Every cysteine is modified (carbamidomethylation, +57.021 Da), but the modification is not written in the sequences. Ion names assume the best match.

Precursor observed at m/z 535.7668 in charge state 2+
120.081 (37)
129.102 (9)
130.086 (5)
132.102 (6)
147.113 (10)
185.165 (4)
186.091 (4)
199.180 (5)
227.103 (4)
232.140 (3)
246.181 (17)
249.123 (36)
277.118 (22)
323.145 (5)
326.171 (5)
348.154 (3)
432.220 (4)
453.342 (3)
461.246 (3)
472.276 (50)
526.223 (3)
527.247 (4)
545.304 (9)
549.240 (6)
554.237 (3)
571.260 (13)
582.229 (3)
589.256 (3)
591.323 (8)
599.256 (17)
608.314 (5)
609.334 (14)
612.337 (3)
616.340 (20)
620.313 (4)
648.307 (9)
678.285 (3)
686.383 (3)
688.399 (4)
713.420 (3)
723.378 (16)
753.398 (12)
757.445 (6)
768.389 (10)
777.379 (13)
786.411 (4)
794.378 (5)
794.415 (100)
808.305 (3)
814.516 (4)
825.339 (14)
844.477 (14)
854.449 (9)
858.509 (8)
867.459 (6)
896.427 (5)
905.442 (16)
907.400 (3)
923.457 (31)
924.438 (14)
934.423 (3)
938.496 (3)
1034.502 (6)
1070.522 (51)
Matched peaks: 232.140 = y2; 432.220 = y4; 545.304 = y5; 616.340 = y6; 753.398 = y7; 854.449 = y8; 526.223 = b5; 527.247 = precursor-NH3++; 1070.522 = precursor
Peptide matches:
  TDTHAIAEGR - 90%
Mods: none
Error: +3.6 ppm
Cleavages seen: 6 of 9
Protein's organism: Schaalia odontolytica
Precursor neutral mass: 1069.519 Da
Order not fixed by the main ion series: T1-D2, A7-E8, G9-R10

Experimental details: The sample material stems from Schaalia odontolytica. Sample details: material: cell wall; medium: brain heart infusion (BHI) broth; time: 24 h growth; extract: mutanolysin-released cell wall proteins. The digestion used trypsin. Measurements were performed with Orbitrap Fusion as the instrument.